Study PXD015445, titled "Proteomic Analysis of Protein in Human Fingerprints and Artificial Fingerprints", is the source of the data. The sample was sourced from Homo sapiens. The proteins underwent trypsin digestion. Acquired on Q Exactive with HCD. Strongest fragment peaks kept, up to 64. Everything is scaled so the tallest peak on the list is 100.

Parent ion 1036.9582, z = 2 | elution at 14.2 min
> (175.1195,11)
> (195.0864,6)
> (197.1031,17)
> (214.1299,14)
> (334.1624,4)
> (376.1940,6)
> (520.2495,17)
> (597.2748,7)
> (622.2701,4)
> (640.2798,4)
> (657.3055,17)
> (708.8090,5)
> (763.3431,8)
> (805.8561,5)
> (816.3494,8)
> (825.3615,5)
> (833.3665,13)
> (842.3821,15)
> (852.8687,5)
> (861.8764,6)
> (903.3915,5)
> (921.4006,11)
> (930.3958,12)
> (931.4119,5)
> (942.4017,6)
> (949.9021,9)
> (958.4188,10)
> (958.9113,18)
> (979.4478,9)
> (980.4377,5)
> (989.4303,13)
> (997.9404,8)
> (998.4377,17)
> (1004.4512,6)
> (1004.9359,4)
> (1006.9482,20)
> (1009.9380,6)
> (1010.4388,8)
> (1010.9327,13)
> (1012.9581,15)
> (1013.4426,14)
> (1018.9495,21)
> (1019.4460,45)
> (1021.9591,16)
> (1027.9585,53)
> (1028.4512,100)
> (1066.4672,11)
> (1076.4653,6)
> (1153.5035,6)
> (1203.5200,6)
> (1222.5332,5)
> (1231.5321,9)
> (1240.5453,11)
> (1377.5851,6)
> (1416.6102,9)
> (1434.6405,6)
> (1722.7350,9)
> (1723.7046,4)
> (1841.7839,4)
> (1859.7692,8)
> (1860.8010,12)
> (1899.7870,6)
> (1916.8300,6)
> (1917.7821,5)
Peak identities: y1 +R (175.1195); y4 +GSG (376.1940); y6 +GS (520.2495); y7 +H (657.3055); y9 +GQ (842.3821); y10 +H (979.4478); y11 +S (1066.4672); y12 +S (1153.5035); y13 +S (1240.5453); y14 +H (1377.5851); y15 +G (1434.6405); y19 (1722.7350); y19++ (861.8764); y20 +H (1859.7692); y20++ (930.3958); b2 +GR (214.1299); b9 (833.3665); b13 (1231.5321); b15 +GQ (1416.6102); b15++ (708.8090); b17++ +HG (805.8561); b20 +SGS (1841.7839); b20++ (921.4006); b21++ +G (949.9021); y7-NH3 (640.2798); y9-NH3 (825.3615); y13-H2O (1222.5332); y19-H2O++ (852.8687); b2-NH3 (197.1031); b3-NH3 (334.1624); b7-NH3 (622.2701); b9-NH3 (816.3494); b10-NH3 (903.3915); b11-H2O (989.4303); b12-H2O (1076.4653); prec-H2O++ (1027.9585); prec-NH3++ (1028.4512); internal-HG (195.0864)
Best candidate: GRHGSGSGHSSSHGQHGSGSGR
ID confidence: very strong, 99%
Competing matches: n/a
Chemical formula: C78H121N37O31 | Mass error: -0.5 ppm | Residues the ladder does not order: G1-R2, G4-S7, G14-Q15, G19-S20